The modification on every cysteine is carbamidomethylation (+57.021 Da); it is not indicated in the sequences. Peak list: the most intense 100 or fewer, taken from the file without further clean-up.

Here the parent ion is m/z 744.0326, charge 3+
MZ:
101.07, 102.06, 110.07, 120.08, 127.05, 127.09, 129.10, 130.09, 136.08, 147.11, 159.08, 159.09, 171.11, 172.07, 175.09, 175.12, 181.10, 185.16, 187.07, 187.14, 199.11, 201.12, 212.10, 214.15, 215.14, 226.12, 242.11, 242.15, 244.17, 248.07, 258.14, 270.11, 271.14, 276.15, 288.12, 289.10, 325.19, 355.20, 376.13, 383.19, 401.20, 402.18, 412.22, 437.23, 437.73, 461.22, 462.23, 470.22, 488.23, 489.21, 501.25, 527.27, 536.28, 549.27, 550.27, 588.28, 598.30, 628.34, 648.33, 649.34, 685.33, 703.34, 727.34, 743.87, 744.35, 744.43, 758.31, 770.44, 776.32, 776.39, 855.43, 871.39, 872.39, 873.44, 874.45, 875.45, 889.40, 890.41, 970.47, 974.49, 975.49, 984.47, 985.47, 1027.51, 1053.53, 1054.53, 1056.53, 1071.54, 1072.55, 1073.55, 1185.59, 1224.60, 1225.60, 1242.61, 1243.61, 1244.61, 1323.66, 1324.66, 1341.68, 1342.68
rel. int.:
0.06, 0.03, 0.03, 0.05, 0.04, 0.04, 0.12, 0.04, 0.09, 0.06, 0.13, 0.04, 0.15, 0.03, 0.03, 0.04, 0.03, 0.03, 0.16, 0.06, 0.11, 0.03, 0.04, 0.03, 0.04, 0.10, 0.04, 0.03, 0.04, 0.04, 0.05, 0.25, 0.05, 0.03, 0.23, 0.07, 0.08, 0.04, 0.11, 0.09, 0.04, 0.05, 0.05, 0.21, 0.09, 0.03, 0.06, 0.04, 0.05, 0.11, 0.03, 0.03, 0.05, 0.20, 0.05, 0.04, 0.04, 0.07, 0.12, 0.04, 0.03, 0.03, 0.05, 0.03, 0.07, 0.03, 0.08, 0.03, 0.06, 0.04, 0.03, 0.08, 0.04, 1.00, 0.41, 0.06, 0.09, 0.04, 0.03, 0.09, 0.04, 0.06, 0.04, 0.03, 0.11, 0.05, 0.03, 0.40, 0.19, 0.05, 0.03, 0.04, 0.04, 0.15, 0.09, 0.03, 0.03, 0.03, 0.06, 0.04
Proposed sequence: DATLSCQIVGNPTPQVSWEK
Posterior probability: 99%
Chemical formula: C96H152N26O33S
Calculated monoisotopic mass: 2229.0736 Da
Error: +1.1 ppm
Share of listed intensity explained: 88%
Protein match: Obscurin (OBSCN, Q5VST9)
Position in protein: 26-45
Fragment assignments:
- 101.07: Q immonium
- 102.06: E immonium
- 129.10: y1-H2O
- 130.09: y1-NH3
- 147.11: y1
- 159.08: a2
- 159.09: W immonium
- 171.11: internal PT-CO
- 172.07: internal GN
- 181.10: internal PT-H2O
- 187.07: b2
- 187.14: internal TL-CO
- 199.11: internal PT
- 201.12: internal LS
- 212.10: internal NP
- 214.15: internal QI-CO
- 215.14: internal TL
- 226.12: internal PQ
- 242.15: internal QI
- 248.07: internal SC
- 258.14: y2-H2O
- 270.11: b3-H2O
- 271.14: internal VGN
- 276.15: y2
- 288.12: b3
- 289.10: internal CQ
- 325.19: internal PQV
- 376.13: internal SCQ
- 383.19: b4-H2O
- 401.20: b4
- 402.18: internal CQI
- 412.22: internal PQVS
- 437.23: y7^2
- 437.73: y7^2+i
- 462.23: y3
- 470.22: b5-H2O
- 488.23: b5
- 489.21: internal LSCQ
- 501.25: internal CQIV
- 527.27: y9-H2O^2
- 536.28: y9^2
- 549.27: y4
- 550.27: y4+i
- 598.30: internal PQVSW
- 648.33: y5
- 649.34: y5+i
- 727.34: internal PQVSWE
- 758.31: b7-H2O
- 776.32: b7
- 776.39: y6
- 855.43: y7-H2O
- 871.39: b8-H2O
- 873.44: y7
- 874.45: y7+i
- 875.45: y7+2i
- 889.40: b8
- 890.41: b8+i
- 970.47: b9-H2O
- 974.49: y8
- 975.49: y8+i
- 1053.53: y9-H2O
- 1054.53: y9-H2O+i
- 1071.54: y9
- 1072.55: y9+i
- 1073.55: y9+2i
- 1185.59: y10
- 1224.60: y11-H2O
- 1225.60: y11-H2O+i
- 1242.61: y11
- 1243.61: y11+i
- 1244.61: y11+2i
- 1323.66: y12-H2O
- 1324.66: y12-H2O+i
- 1341.68: y12
- 1342.68: y12+i

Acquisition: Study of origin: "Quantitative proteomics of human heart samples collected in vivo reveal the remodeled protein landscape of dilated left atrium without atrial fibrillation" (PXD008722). Sample species: Homo sapiens. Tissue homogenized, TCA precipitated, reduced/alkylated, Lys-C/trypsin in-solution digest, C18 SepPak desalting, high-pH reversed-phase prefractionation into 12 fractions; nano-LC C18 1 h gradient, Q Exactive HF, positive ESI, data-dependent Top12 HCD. The sample: material: right atrium biopsy; clinical group: mitral valve regurgitation; fraction: 4. Digest: trypsin. Fragmentation = HCD.